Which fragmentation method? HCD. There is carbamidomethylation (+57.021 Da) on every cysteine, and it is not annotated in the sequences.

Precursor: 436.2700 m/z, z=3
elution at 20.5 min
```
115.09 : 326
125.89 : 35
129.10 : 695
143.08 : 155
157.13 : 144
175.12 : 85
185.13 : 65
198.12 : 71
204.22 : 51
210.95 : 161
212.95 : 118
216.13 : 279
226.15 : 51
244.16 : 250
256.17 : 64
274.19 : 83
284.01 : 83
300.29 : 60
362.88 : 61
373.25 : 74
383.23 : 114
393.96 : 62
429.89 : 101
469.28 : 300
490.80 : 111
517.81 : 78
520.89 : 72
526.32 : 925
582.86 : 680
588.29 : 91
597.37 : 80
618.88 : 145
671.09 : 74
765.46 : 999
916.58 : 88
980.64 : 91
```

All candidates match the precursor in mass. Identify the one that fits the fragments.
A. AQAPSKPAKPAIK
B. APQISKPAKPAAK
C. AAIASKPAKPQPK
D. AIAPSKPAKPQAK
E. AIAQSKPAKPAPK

Best fit: C
Totals of matched b and y ions: 0 for A, 0 for B, 10 for C, 3 for D and 4 for E.

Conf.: 90%
Fragment ions:
244.16	y2
469.28	y4
597.37	y5
765.46	y7
383.23	y7²⁺
490.80	y9²⁺
526.32	y10²⁺
582.86	y11²⁺
143.08	b2
256.17	b3
129.10	y1-H2O
226.15	y2-H2O
517.81	y10-NH3²⁺
115.09	a2
157.13	internal AI-CO
185.13	internal AI
198.12	internal SK-H2O
216.13	internal SK